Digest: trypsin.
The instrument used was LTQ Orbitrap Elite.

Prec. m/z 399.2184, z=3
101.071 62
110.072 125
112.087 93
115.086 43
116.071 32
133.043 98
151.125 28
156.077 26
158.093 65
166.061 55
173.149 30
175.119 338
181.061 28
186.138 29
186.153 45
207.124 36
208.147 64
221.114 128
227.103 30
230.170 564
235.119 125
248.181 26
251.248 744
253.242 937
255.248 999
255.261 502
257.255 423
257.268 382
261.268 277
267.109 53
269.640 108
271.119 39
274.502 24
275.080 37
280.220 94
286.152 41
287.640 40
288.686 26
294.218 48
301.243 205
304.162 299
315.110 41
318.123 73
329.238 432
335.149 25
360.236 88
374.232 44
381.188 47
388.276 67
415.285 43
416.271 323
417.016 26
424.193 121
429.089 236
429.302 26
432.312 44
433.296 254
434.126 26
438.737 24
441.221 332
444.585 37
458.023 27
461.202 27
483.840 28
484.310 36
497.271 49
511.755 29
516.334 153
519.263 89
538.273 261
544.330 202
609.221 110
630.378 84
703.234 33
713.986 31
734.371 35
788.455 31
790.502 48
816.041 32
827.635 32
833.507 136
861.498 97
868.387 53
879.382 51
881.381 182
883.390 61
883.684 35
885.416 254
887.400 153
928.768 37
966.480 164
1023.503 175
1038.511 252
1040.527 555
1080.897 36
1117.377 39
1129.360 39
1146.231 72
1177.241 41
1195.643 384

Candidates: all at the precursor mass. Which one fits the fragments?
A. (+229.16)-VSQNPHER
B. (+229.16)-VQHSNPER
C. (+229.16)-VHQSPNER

Option A, (+229.16)-VSQNPHER. For the b and y ions, the match counts are 9 for A, 3 for B and 3 for C.

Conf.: secure
Ion assignments:
  175.119 y1
  304.162 y2
  441.221 y3
  221.114 y3^2
  538.273 y4
  269.640 y4^2
  329.238 b1
  416.271 b2
  544.330 b3
  158.093 y1-17
  286.152 y2-18
  424.193 y3-17
  301.243 a1
  388.276 a2
  516.334 a3
  1195.643 precursor
  101.071 imm. Q
  110.072 imm. H
  112.087 imm. R-17
  230.170 tag ion